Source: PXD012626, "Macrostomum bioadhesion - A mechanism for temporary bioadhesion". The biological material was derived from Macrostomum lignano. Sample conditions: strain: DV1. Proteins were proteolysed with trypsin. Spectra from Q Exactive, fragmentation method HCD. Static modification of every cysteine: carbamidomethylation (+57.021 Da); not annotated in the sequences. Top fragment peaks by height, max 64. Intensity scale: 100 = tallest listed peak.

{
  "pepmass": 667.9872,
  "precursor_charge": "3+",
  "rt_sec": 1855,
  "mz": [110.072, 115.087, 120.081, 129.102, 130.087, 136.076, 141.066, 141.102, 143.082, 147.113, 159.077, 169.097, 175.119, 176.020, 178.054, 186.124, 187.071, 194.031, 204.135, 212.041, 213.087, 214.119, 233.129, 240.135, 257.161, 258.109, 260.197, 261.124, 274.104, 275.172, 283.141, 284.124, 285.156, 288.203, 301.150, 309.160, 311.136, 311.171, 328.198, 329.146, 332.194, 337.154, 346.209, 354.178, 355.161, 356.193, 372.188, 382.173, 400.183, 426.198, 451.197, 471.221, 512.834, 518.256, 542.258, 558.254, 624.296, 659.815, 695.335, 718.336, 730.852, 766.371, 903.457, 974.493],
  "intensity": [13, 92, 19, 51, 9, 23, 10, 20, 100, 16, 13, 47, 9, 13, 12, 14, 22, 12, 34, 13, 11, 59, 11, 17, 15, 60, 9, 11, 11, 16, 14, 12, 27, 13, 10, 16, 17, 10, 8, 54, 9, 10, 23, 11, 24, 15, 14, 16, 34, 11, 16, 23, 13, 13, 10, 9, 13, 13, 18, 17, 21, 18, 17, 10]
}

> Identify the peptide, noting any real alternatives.
AAADAAAAAASDAAGKAEGDAAGK
Posterior probability: 0.99

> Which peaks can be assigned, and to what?
115.09 → a2
129.10 → y1-H2O
130.09 → y1-NH3
141.07 → AS-H2O internal
143.08 → b2
147.11 → y1
159.08 → AS internal
186.12 → a3
187.07 → AD internal
204.14 → y2
214.12 → b3
257.16 → y3-H2O
258.11 → AAD internal
274.10 → ASD internal
275.17 → y3
285.16 → AAAA internal
301.15 → a4
311.14 → b4-H2O
328.20 → y4-H2O
329.15 → b4
346.21 → y4
372.19 → a5
382.17 → b5-H2O
400.18 → b5
471.22 → b6
518.26 → y6
542.26 → b7
624.30 → y14++
659.82 → y15++
695.34 → y16++
718.34 → y8
730.85 → y17++
766.37 → y18++
903.46 → y10
974.49 → y11

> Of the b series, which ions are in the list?
b2, b3, b4, b5, b6 and b7.

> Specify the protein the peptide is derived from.
40S ribosomal protein S8 (A0A1I8JNM9), residues 136 to 159 (other genes whose proteins hold it: 2).